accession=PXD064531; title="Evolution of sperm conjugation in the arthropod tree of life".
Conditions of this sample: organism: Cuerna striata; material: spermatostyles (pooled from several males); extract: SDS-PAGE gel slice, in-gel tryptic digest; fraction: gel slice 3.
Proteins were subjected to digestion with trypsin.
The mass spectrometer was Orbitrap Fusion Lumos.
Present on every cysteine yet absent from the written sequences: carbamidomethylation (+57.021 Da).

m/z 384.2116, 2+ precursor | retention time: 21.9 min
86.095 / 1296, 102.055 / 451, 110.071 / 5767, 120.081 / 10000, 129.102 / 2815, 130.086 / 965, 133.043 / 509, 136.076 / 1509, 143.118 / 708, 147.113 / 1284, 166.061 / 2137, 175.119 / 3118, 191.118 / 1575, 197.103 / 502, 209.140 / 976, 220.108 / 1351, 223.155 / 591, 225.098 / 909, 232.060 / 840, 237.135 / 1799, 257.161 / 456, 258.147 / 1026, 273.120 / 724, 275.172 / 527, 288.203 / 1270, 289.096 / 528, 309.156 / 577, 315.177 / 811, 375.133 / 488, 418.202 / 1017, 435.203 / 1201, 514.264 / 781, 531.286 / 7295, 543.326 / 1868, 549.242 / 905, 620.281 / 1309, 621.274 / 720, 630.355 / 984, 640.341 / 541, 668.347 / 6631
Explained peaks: 175.119: y1 +R; 543.326: y5; 630.355: y6 +S; 225.098: b2 +HS; 197.103: a2; 86.095: imm L/I; 110.071: imm H
Proposed sequence: HSPTLGR, probability 95%
Calculated mass: 766.4086 Da
Precursor mass error: +0.1 ppm
Share of listed intensity explained: 21%
Cleavages seen: 3 of 6
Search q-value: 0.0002
Protein: Ubiquitin carboxyl-terminal hydrolase (g.20434, A0A1B6GDA5)
Position in protein: 289-295
Precursor neutral mass: 766.409 Da
Order not fixed by the main ion series: P3-G6